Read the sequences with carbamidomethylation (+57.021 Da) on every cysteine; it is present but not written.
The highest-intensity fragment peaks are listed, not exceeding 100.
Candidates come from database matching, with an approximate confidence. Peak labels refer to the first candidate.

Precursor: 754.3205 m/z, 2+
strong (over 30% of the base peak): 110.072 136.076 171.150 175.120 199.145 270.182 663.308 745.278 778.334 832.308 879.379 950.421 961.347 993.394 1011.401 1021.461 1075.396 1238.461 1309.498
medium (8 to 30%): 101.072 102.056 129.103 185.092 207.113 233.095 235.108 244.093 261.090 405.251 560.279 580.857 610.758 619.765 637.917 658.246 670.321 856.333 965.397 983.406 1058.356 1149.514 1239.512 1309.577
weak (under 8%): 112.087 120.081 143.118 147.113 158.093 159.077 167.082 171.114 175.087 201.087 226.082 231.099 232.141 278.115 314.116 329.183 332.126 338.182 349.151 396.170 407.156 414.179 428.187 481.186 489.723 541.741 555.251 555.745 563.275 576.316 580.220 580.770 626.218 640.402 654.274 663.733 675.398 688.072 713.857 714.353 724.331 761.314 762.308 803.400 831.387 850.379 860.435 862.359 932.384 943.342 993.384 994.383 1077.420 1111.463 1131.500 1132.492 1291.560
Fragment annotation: 102.056 -> imm E, 112.087 -> imm R-NH3, 136.076 -> imm Y, 143.118 -> int. VA-CO, 158.093 -> y_1-NH3, 171.114 -> int. VA, 171.150 -> a_2, 175.120 -> y_1, 199.145 -> b_2, 207.113 -> int. AY-CO, 226.082 -> int. NE-H2O, 235.108 -> int. AY, 244.093 -> int. NE, 270.182 -> b_3, 278.115 -> int. YN, 338.182 -> y_2, 349.151 -> int. AYN, 407.156 -> int. YNE, 658.246 -> y_4, 745.278 -> y_5, 832.308 -> y_6, 943.342 -> y_7-H2O, 961.347 -> y_7, 993.394 -> b_9-NH3, 1075.396 -> y_8, 1238.461 -> y_9, 1309.498 -> y_10
Assignment: VVAYNESSCCYR (99%)
Monoisotopic mass: 1506.6231 Da | Precursor error: +2.2 ppm | Matched intensity: 54% | Cleavages seen: 9 of 11 | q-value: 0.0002 | Protein match: Dynein heavy chain, putative (30J2.85, Q585U4) | Organism: Trypanosoma brucei | Observed mass: 1506.626 Da | Residues whose order the peaks leave open: none

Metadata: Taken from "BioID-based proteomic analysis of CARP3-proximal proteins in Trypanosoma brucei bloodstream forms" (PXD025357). Source organism: Trypanosoma brucei. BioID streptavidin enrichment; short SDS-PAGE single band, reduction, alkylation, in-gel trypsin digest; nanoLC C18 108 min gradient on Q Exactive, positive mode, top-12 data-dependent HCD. Sample conditions: material: cells; time: bloodstream form. Enzyme used for proteolysis: trypsin. MS instrument: Q Exactive. Fragment m/z values are singly charged equivalents where a charge could be assigned, and as recorded otherwise.